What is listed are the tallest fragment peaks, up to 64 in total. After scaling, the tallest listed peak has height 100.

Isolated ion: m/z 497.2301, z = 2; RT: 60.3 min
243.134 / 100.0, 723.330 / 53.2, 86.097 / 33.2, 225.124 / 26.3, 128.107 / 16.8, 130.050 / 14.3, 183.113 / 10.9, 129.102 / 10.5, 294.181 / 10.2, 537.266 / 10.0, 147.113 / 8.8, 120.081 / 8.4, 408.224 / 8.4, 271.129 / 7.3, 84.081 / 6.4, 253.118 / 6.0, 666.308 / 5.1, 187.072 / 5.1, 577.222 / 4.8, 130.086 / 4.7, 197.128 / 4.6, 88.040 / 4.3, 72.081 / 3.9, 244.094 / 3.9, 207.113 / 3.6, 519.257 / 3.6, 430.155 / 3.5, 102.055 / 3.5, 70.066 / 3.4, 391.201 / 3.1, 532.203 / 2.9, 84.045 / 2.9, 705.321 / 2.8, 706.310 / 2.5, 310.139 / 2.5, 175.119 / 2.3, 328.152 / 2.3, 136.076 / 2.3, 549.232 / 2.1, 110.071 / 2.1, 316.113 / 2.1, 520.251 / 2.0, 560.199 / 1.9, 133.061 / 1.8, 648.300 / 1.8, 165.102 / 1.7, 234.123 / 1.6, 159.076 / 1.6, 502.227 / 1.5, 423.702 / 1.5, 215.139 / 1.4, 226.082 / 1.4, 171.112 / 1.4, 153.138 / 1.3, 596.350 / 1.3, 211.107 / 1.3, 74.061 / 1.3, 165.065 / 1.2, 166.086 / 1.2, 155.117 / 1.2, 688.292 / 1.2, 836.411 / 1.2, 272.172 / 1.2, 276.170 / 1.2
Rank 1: [+42.0106]-DLGEENFK
ID confidence: fair
Measured neutral mass: 992.446 Da
Annotation:
243.134 → a2
723.330 → y6
86.097 → imm. L/I
130.050 → a1
129.102 → y1-H2O
294.181 → y2
537.266 → y4
147.113 → y1
120.081 → imm. F
408.224 → y3
271.129 → b2
84.081 → imm. K-NH3
253.118 → b2-H2O
666.308 → y5
187.072 → int GE
130.086 → y1-NH3
88.040 → imm. D
244.094 → int EN
519.257 → y4-H2O
430.155 → int GEEN
102.055 → imm. E
391.201 → y3-NH3
84.045 → imm. E-H2O
705.321 → y6-H2O
706.310 → y6-NH3
310.139 → b3-H2O
328.152 → b3
316.113 → int GEE
648.300 → y5-H2O
159.076 → int GE-CO
226.082 → int EN-H2O
171.112 → int LG
836.411 → y7
276.170 → y2-H2O

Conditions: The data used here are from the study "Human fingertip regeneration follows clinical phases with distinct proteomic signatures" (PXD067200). Sample source (organism): Homo sapiens. Wound fluid proteins separated by gel; gel regions excised, reduced, alkylated, in-gel trypsin digested; retention time peptide standards spiked; nano-LC with trap column, 90 min gradient; Q Exactive HF data-dependent acquisition, label-free. Sample details: material: wound fluid; clinical group: fingertip amputation wound; treatment: silicone finger cap. Proteolysis was carried out with trypsin. The experiment used Q Exactive HF as its mass spectrometer.